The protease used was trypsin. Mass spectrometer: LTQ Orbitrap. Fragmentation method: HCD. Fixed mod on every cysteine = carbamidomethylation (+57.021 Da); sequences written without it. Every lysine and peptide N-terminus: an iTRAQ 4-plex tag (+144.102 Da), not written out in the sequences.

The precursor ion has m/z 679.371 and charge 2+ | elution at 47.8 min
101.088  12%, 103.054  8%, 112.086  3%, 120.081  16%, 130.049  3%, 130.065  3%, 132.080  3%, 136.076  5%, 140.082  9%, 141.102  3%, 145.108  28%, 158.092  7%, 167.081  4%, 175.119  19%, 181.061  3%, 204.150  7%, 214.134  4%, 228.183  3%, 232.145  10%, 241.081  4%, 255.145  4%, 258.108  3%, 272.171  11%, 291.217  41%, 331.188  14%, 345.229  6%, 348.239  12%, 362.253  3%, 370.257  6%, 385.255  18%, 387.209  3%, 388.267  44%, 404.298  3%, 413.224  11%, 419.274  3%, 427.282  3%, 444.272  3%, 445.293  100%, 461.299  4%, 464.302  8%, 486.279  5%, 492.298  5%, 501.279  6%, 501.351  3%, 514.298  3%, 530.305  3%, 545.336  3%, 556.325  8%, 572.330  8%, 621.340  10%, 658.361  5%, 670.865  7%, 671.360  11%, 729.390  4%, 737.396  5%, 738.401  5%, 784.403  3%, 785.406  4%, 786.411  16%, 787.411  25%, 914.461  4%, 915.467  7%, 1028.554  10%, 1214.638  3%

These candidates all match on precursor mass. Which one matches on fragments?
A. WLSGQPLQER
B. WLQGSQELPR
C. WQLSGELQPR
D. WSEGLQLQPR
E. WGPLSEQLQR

Candidate B. Matched b and y ions by option: 4 for A, 10 for B, 5 for C, 3 for D and 2 for E.

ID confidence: secure
Fragment annotation:
112.086  imm(R-NH3)
145.108  whole tag
158.092  y1-NH3
175.119  y1
255.145  y2-NH3
272.171  y2
331.188  b1
385.255  y3
444.272  b2
514.298  y4
572.330  b3
729.390  y6
786.411  y7
914.461  y8